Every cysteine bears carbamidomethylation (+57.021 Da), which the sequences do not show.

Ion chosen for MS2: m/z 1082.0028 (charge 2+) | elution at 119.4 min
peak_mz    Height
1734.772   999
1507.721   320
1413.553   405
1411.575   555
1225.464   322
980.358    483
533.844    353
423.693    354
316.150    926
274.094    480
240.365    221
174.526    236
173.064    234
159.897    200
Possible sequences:
1. TDVIPLLSVNMGGEQCGGCR 0.90
Modified residues: only the fixed ones
Precursor error: -0.4 ppm
Backbone bonds with an ion: 5 of 19
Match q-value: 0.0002
From protein: Pleckstrin homology domain-containing family M member 2 (PLEKHM2, Q8IWE5)
Neutral mass: 2161.991 Da
Residues the ladder does not order: T1-V3, P5-L7, S8-V9, N10-M11, G12-R20
Peaks accounted for:
y16	1734.772
b3	316.150
y13	1411.575
y9	980.358
y11	1225.464

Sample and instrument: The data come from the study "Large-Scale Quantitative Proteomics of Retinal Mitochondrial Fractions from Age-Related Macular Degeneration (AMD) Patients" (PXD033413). This one is from Homo sapiens. Sample details: material: retinal pigment epithelium, organelle-enriched fraction; clinical group: no AMD (Minnesota Grading System stage 1). The digest was prepared with trypsin. The experiment used Orbitrap Fusion Lumos as its mass spectrometer.